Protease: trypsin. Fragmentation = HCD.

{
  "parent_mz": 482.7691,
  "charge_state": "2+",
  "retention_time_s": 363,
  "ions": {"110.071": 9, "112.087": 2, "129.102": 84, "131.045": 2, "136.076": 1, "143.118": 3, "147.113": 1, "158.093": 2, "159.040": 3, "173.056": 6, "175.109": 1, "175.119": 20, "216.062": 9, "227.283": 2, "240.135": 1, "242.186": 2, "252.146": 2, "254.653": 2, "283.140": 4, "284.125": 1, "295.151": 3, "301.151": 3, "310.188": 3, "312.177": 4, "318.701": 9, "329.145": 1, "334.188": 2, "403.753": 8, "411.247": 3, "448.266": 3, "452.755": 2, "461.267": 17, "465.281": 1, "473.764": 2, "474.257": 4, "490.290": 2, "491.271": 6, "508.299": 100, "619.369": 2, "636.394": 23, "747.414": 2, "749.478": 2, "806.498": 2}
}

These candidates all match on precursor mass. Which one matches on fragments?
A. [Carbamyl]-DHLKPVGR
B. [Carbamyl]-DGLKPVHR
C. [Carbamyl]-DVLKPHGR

B, namely [Carbamyl]-DGLKPVHR. Totals of matched b and y ions: 4 for A, 13 for B and 4 for C.

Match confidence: 90%
Labelled peaks:
110.071	immonium H
112.087	immonium R-NH3
131.045	a1
158.093	y1-NH3
159.040	b1
175.119	y1
216.062	b2
242.186	int LK
254.653	y4^2
295.151	y2-NH3
301.151	a3
310.188	y5-NH3^2
312.177	y2
318.701	y5^2
329.145	b3
334.188	int PVH
403.753	y7^2
411.247	y3
473.764	precursor-H2O^2
474.257	precursor-NH3^2
490.290	y4-H2O
491.271	y4-NH3
508.299	y4
619.369	y5-NH3
636.394	y5
749.478	y6
806.498	y7